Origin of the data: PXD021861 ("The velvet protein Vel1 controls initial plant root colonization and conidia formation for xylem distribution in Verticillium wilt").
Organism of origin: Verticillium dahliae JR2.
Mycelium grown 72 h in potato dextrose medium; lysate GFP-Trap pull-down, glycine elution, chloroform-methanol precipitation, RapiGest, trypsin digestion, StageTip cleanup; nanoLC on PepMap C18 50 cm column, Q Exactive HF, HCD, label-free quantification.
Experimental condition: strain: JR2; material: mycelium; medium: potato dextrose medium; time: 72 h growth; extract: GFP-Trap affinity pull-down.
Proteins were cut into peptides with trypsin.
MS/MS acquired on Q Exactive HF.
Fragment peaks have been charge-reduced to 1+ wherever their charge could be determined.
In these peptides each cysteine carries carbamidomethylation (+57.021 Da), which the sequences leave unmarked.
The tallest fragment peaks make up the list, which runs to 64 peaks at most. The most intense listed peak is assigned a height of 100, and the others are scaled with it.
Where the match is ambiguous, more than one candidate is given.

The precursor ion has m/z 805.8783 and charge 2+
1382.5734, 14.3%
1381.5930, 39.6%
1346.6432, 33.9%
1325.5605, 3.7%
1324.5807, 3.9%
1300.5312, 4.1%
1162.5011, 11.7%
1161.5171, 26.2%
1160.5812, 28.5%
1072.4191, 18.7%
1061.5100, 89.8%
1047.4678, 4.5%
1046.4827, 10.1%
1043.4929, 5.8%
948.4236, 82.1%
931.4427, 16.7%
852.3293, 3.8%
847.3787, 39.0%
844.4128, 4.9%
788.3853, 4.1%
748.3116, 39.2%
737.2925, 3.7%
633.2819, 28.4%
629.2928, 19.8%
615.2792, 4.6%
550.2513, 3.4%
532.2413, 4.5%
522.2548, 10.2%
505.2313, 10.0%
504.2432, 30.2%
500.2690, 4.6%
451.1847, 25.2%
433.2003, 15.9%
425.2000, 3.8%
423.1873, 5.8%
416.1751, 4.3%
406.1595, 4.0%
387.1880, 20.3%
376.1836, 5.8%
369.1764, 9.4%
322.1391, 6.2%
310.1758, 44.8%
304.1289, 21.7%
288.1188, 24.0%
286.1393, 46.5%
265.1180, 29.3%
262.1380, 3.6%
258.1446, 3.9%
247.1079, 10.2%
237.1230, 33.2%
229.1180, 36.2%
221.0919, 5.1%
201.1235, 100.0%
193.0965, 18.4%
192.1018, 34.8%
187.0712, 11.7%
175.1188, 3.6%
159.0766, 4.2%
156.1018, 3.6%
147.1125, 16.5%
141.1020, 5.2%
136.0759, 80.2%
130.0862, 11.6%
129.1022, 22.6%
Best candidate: YTGEVLTVDEAGNDK
Confidence: 99%
Modifications: none
Chemical formula: C68H107N17O28
Calculated mass: 1609.7471 Da
Precursor mass error: -3.2 ppm
Explained intensity: 73%
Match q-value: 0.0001
Residues the ladder does not order: Y1-T2
Annotated peaks:
129.1022 y1-H2O
130.0862 y1-NH3
136.0759 immonium Y
147.1125 y1
159.0766 int. TG
187.0712 int. GE
201.1235 int. TV
229.1180 int. EV
237.1230 a2
247.1079 b2-H2O
262.1380 y2
265.1180 b2
286.1393 int. GEV
288.1188 int. TGE
304.1289 b3-H2O
322.1391 b3
376.1836 y3
387.1880 int. TGEV
416.1751 y4-NH3
423.1873 a4
433.2003 y4
451.1847 b4
504.2432 y5
522.2548 y10-H2O^2+
532.2413 b5-H2O
550.2513 b5
615.2792 y6-H2O
633.2819 y6
748.3116 y7
847.3787 y8
948.4236 y9
1043.4929 y10-H2O
1061.5100 y10
1160.5812 y11
1346.6432 y13